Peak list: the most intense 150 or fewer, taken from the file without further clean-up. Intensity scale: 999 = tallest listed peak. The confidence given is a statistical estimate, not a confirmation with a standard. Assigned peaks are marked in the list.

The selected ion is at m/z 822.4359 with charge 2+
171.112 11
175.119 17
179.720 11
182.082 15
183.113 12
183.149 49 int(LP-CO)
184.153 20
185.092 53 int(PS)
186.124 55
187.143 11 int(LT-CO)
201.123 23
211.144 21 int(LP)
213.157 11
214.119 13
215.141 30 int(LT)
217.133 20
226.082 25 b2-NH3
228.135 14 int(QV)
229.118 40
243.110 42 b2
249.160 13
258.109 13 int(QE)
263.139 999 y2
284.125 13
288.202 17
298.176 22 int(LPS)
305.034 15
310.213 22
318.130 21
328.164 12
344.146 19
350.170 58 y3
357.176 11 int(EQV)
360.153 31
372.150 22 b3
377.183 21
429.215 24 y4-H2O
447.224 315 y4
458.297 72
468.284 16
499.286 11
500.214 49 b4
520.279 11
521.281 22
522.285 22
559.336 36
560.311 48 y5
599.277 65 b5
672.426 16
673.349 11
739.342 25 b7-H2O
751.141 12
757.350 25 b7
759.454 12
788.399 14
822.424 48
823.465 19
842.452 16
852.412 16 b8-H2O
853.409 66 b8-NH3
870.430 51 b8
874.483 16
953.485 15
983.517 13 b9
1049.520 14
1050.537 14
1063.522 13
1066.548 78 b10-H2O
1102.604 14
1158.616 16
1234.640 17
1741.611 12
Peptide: NQEQVSALLTLPSPF 99%
PTMs: none
Chemical formula: C74H118N18O24
Theoretical neutral mass: 1642.8566 Da
Mass error: +0.4 ppm
Bond coverage: 11 of 14
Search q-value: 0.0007
Taxon: Sordaria macrospora
Measured neutral mass: 1642.857 Da
Order not shown by the fragments: N1-Q2, S6-A7, P14-F15

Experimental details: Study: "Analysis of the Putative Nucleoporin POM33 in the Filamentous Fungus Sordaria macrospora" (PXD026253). Species: Sordaria macrospora. Sample conditions: material: mycelium; medium: biomalt maize medium (BMM), liquid; time: 3 days growth; extract: anti-TagRFP-T pulldown, in-gel tryptic digest. The proteins underwent trypsin digestion. Data were collected on Q Exactive HF. Fragments with a clear isotope pattern were recalculated as singly charged ions.